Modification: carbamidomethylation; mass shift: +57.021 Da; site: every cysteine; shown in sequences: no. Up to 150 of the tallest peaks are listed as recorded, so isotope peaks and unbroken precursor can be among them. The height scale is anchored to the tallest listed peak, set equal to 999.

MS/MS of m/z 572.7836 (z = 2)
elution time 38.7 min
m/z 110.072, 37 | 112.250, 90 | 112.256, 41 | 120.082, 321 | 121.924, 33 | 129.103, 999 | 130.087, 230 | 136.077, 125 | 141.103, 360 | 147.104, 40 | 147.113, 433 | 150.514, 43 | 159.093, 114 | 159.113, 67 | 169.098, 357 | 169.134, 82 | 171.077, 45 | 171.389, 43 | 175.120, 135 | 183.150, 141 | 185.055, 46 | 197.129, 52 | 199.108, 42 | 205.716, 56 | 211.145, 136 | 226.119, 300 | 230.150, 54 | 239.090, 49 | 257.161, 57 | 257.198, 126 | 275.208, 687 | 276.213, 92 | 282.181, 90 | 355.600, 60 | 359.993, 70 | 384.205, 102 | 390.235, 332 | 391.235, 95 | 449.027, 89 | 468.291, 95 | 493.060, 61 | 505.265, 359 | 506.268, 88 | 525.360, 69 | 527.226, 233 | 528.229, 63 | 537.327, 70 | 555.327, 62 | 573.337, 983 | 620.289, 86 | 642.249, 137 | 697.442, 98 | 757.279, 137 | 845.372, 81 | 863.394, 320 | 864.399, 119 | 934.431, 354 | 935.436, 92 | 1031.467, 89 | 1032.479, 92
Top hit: IPAGWDN[+0.9840]DKK
Match confidence: firm
Runners-up: none
Modifications: deamidation on N7
Molecular formula: C51H77N13O17
Calculated monoisotopic mass: 1143.5560 Da
Bonds covered: 8 of 9
Protein: Cytoplasmic dynein 1 light intermediate chain 1 (DYNC1LI1, Q9Y6G9)
Position in protein: 323-332
Organism: Homo sapiens
Observed mass: 1143.553 Da
Marked peaks: y1-H2O at 129.10, y1-NH3 at 130.09, int. PA-CO at 141.10, y1 at 147.11, Imm-W at 159.09, int. PA at 169.10, a2 at 183.15, b2 at 211.15, int. PAG at 226.12, y2-H2O at 257.20, y2 at 275.21, y2 13C at 276.21, b3 at 282.18, y3 at 390.24, y3 13C at 391.24, y4 at 505.27, y4 13C at 506.27, int. PAGWD at 527.23, int. PAGWD 13C at 528.23, y5 at 620.29, int. PAGWDN[+0.9840] at 642.25, y7-H2O at 845.37, y7 at 863.39, y7 13C at 864.40, y8 at 934.43, y8 13C at 935.44, y9 at 1031.47, y9 13C at 1032.48

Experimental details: Sample organism: Homo sapiens. MS2 fragmentation method: HCD.